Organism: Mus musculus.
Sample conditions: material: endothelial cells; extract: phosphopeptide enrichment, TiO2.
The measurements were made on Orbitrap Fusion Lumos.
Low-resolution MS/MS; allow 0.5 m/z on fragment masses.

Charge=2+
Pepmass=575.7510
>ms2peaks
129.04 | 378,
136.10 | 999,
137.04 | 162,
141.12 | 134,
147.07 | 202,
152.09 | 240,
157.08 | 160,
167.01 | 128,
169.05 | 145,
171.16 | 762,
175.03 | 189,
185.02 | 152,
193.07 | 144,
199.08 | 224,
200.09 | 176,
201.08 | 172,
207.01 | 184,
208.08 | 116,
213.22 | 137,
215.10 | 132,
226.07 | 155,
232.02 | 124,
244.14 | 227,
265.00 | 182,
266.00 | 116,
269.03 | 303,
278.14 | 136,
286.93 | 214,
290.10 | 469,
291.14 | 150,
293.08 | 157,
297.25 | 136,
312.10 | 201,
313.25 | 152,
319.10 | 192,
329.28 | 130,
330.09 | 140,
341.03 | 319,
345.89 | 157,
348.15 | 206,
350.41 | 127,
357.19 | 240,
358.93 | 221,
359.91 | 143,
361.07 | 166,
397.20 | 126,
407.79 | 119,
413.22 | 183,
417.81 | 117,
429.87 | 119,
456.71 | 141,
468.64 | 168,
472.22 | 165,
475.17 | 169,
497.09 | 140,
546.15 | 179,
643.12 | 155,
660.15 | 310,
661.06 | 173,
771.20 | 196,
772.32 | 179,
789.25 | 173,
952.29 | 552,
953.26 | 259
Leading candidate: VVYENAY(ph)GR, probability 0.99
Mods: phosphorylation on Y7; Bonds covered: 7 of 8; Protein match: Thioredoxin reductase 1, cytoplasmic (Txnrd1, Q9JMH6); Position in protein: 239-247; Organism: Mus musculus; Residues whose order the peaks leave open: none
Explained peaks:
175.03 y1
232.02 y2
475.17 y3
546.15 y4
660.15 y5
789.25 y6
952.29 y7
199.08 b2
157.08 y1-H2O
215.10 y2-NH3
643.12 y5-NH3
771.20 y6-H2O
171.16 a2
136.10 immonium Y
661.06 y5 isotope
953.26 y7 isotope